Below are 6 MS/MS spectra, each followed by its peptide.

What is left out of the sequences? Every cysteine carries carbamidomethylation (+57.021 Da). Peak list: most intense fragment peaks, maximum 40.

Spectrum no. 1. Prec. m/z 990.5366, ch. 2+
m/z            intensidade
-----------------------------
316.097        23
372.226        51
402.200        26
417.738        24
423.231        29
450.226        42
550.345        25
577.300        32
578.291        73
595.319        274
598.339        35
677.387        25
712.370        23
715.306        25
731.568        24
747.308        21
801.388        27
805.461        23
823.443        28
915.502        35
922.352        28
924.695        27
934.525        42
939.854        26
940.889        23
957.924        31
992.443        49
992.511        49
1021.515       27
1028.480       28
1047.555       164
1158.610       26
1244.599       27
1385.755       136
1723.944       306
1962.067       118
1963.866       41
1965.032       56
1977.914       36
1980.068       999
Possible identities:
1) QQPLQPLQPQPQPQPQK (good, 90%)
Modified residues: none | Chemical formula: C88H142N26O26 | Theoretical neutral mass: 1979.0589 Da | Backbone bonds with an ion: 6 of 16 | Protein's organism: Mus musculus | Residues whose order the peaks leave open: P3-Q5, P6-L7, P9-Q10, P11-Q14, P15-K17
Peak annotations:
y(3)	372.226
y(9)	1047.555
y(12)	1385.755
y(15)	1723.944
b(5)	595.319
b(7)	805.461
b(10)	1158.610
b(4)-NH3	450.226
b(5)-H2O	577.300
b(5)-NH3	578.291
b(8)-H2O	915.502
precursor	1980.068

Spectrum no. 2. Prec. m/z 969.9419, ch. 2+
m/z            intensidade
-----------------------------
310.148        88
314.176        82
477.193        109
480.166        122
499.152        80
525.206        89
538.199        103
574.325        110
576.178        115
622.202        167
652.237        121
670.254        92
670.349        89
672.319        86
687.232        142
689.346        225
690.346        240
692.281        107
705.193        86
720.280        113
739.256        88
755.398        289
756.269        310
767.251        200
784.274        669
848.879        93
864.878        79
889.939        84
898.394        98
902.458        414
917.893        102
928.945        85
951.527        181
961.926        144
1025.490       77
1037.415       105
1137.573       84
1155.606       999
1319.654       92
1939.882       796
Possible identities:
1) CM(ox)AQNYPGVNVDELGQK (good, 90%)
Modified residues: oxidation on M2 | Chemical formula: C80H127N23O29S2 | Theoretical neutral mass: 1937.8611 Da | Backbone bonds with an ion: 4 of 16 | Protein's organism: Mus musculus | Residues whose order the peaks leave open: C1-Y6, P7-V9, N10-V11, E13-K17
Peak annotations:
y(5)	574.325
y(6)	689.346
y(8)	902.458
y(11)	1155.606
b(6)	784.274
b(9)	1037.415
y(6)-NH3	672.319
y(11)-H2O	1137.573
b(6)-CH4SO	720.280
b(6)-NH3	767.251

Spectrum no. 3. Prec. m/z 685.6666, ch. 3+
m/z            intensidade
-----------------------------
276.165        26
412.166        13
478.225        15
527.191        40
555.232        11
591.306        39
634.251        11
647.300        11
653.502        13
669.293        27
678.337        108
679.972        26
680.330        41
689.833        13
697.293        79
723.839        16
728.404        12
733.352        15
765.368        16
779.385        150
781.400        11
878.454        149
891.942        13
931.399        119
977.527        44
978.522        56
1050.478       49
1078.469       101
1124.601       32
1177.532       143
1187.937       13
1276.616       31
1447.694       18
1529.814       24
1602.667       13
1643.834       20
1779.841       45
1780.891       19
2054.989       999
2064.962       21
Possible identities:
1) (pyro)-QYHDGLPHFVVTSISDTR (firm, 99%)
Modified residues: cyclisation to pyroglutamate on the N-terminus | Chemical formula: C92H135N25O29 | Theoretical neutral mass: 2053.9858 Da | Backbone bonds with an ion: 12 of 17 | Protein's organism: Mus musculus | Residues whose order the peaks leave open: Q1-Y2, G5-L6, P7-H8, S15-D16, T17-R18
Peak annotations:
y(2)	276.165
y(4)	478.225
y(5)	591.306
y(6)	678.337
y(7)	779.385
y(8)	878.454
y(9)	977.527
y(10)	1124.601
y(15)	1643.834
y(16)	1780.891
b(3)	412.166
b(4)	527.191
b(6)	697.293
b(8)	931.399
b(9)	1078.469
b(10)	1177.532
b(11)	1276.616
b(16)	1779.841
b(12)-H2O 2+	680.330
b(13)-H2O 2+	723.839
a(6)	669.293
a(9)	1050.478
precursor	2054.989

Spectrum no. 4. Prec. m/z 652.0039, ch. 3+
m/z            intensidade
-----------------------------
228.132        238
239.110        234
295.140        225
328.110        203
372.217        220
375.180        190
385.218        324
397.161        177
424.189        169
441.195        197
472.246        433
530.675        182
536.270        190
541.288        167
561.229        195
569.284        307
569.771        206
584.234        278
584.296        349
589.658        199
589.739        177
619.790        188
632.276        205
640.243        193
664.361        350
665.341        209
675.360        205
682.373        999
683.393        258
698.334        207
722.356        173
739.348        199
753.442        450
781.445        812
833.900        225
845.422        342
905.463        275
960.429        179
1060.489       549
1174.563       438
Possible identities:
1) KPDDLLVLTDWWSHTK (good, 90%)
Modified residues: none | Chemical formula: C91H136N22O26 | Theoretical neutral mass: 1952.9996 Da | Backbone bonds with an ion: 6 of 15 | Residues whose order the peaks leave open: K1-L5, T9-W12, H14-K16
Peak annotations:
y(3)	385.218
y(4)	472.246
y(8)	1060.489
b(5)	569.284
b(6)	682.373
b(7)	781.445
b(6)-H2O	664.361
b(6)-NH3	665.341
b(14)-NH3 2+	845.422
a(7)	753.442
int. PDD	328.110
int. PDDL	441.195

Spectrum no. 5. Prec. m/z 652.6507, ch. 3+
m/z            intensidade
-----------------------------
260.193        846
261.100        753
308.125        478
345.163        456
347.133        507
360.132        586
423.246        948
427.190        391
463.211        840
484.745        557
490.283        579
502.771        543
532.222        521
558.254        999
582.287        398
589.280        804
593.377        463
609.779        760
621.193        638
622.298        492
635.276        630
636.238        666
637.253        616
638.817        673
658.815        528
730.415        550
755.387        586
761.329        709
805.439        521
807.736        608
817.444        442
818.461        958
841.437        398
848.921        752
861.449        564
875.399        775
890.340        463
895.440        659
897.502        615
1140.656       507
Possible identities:
1) MQSIYGSWWSHGLYIK (good, 90%)
Modified residues: none | Chemical formula: C93H130N22O23S | Theoretical neutral mass: 1954.9400 Da | Backbone bonds with an ion: 6 of 15 | Protein's organism: Mus musculus | Residues whose order the peaks leave open: M1-Q2, I4-G6, S7-W9, H11-Y14, I15-K16
Peak annotations:
y(2)	260.193
y(6)	730.415
y(7)	817.444
y(10) 2+	638.817
y(14) 2+	848.921
b(3)	347.133
y(11)-NH3 2+	658.815

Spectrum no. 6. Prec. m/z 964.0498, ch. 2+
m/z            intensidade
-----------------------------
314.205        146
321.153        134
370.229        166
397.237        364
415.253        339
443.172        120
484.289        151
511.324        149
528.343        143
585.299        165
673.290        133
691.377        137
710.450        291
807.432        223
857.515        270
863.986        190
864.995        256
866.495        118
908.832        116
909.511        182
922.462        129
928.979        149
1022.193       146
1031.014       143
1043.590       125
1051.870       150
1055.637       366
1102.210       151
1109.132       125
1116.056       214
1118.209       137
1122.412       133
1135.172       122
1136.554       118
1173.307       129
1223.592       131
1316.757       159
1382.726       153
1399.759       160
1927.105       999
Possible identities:
1) SLLTIQEVDAFLLHLSK (firm, 99%)
Modified residues: none | Chemical formula: C89H147N21O26 | Theoretical neutral mass: 1926.0826 Da | Backbone bonds with an ion: 8 of 16 | Protein's organism: Mus musculus | Residues whose order the peaks leave open: S1-L2, Q6-V8, D9-A10, H14-K17
Peak annotations:
y(4)	484.289
y(6)	710.450
y(7)	857.515
y(9)	1043.590
y(12)	1399.759
y(14) 2+	807.432
y(15) 2+	863.986
b(3)	314.205
b(4)	415.253
b(5)	528.343
y(12)-NH3	1382.726
y(12)-H2O 2+	691.377
b(4)-H2O	397.237
b(8)-H2O	866.495

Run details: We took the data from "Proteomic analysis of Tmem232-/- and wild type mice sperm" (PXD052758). The biological material was derived from Mus musculus. Protease used: trypsin. The measurements were made on timsTOF Pro. These are deconvoluted peaks, so an ion of higher charge, the precursor included, can appear at its 1+ m/z.